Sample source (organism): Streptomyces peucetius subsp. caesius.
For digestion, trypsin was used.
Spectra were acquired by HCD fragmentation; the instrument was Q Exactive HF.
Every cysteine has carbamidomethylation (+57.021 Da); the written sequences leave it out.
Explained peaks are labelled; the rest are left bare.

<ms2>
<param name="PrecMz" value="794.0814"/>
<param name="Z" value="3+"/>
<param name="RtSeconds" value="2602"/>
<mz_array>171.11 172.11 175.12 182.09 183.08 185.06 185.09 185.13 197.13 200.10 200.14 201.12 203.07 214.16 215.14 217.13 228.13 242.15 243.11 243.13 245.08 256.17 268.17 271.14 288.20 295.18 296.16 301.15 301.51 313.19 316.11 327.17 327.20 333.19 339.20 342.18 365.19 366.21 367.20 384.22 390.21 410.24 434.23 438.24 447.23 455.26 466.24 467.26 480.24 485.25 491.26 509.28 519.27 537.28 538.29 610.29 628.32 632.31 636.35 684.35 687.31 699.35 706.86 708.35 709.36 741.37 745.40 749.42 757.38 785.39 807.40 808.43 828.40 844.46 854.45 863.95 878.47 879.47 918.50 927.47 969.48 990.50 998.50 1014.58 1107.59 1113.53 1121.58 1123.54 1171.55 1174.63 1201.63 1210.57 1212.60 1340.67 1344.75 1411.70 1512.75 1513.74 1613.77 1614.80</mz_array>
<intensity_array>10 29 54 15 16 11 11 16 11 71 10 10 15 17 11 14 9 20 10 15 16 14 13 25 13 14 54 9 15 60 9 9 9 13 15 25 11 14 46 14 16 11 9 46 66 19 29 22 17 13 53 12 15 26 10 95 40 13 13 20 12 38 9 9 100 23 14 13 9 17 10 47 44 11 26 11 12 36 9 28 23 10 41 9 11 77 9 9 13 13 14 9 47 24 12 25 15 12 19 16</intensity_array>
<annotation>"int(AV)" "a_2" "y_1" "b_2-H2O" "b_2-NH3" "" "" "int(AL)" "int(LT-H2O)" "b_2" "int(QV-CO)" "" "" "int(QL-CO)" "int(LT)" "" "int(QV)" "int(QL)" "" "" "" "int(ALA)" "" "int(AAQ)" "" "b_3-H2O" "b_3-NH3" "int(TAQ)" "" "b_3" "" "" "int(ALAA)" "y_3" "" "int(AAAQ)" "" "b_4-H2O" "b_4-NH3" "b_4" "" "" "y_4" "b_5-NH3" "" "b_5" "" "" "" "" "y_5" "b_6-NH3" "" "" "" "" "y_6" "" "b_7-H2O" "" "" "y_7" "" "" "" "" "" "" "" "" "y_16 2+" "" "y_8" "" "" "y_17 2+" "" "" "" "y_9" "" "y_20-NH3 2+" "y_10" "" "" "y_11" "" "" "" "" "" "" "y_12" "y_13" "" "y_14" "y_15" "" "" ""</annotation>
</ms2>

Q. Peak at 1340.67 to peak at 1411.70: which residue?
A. The gap is 71.03, which matches alanine (A), residue mass 71.04.

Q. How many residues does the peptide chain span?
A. Length: 24 residues.

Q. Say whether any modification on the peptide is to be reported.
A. Modifications to report: none.

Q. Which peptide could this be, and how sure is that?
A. {"QALAAAQLTTAQVDAVEAHGTGTR": 0.99}

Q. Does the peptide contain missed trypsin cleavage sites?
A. There are none.